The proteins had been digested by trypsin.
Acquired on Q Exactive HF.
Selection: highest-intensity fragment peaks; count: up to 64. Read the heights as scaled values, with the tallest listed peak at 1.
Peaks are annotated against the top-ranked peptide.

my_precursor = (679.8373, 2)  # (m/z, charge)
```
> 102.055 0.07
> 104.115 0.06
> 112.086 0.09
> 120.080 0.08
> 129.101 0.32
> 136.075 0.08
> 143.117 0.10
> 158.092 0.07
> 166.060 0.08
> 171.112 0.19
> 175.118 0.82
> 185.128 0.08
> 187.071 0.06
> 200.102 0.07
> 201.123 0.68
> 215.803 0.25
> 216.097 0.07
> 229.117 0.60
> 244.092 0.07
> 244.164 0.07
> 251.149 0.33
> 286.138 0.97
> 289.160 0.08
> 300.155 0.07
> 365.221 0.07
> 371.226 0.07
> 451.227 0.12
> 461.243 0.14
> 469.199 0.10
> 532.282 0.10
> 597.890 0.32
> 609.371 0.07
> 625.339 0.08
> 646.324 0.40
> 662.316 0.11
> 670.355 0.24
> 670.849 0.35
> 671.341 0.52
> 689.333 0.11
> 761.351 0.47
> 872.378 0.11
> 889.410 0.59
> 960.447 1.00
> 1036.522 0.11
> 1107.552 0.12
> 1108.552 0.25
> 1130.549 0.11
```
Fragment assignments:
175.118,y1+
289.160,y2+
461.243,y4+
532.282,y5+
646.324,y6+
761.351,y7+
889.410,y8+
960.447,y9+
1130.549,y11+
229.117,b2+
286.138,b3+
158.092,y1-NH3+
872.378,y8-NH3+
201.123,a2+
143.117,int. LG-CO
171.112,int. LG
185.128,int. LA
200.102,int. AQ
216.097,int. QD-CO
244.092,int. QD
112.086,imm. R-NH3
Likeliest peptide: DLGLAQDNATANR
Certainty: almost certain, 99%
Mods: none
Formula: C54H91N19O22
Calculated monoisotopic mass: 1357.6586 Da
Bonds covered: 10 of 12
Measured neutral mass: 1357.660 Da
Order taken from the database: D1-L2, T10-A11